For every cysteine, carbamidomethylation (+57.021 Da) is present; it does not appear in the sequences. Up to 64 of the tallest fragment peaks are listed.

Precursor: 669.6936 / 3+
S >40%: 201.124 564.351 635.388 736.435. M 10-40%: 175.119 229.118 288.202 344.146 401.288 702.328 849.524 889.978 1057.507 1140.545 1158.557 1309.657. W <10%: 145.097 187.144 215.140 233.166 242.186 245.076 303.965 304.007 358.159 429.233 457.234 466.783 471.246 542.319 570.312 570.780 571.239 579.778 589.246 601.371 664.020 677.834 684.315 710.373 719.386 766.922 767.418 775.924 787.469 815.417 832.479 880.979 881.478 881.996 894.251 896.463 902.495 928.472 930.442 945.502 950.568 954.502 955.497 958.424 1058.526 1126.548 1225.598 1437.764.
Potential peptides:
#1 VEDILKDDETLTAYLLR, probability 0.99
Mods: none; Molecular formula: C89H147N21O31; Bond coverage: 15 of 16; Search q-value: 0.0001; Taxon: Danio rerio; Stretches of unproven order: none
Ions assigned:
736.435	y6
564.351	y4
635.388	y5
201.124	a2
229.118	b2
849.524	y7
344.146	b3
1140.545	b10-18
1158.557	b10
889.978	y15^2
401.288	y3
175.119	y1
1057.507	b9
1309.657	y11
288.202	y2
457.234	b4
950.568	y8
187.144	internal TL-28
719.386	y12^2
570.312	b5
881.478	y15-17^2
945.502	y16-18^2
429.233	a4
215.140	internal TL
775.924	y13^2
880.979	y15-18^2
954.502	y16^2
710.373	y12-18^2
928.472	b8
358.159	internal EDI
466.783	y8-18^2
245.076	internal ED
570.780	b10-18^2
767.418	y13-17^2
242.186	internal LK
766.922	y13-18^2
471.246	internal EDIL
664.020	precursor-17^3
542.319	a5
832.479	y14^2
1437.764	y12
677.834	b12-18^2
579.778	b10^2

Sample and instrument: The sample comes from Danio rerio. Recorded for this sample: material: photoreceptor outer segments (retina); genotype: bbs1 knockout; time: adult, 5 months; extract: sucrose gradient enriched outer segments. Digestion of the proteins employed trypsin. The spectra come from Q Exactive HF, and fragmentation was by HCD.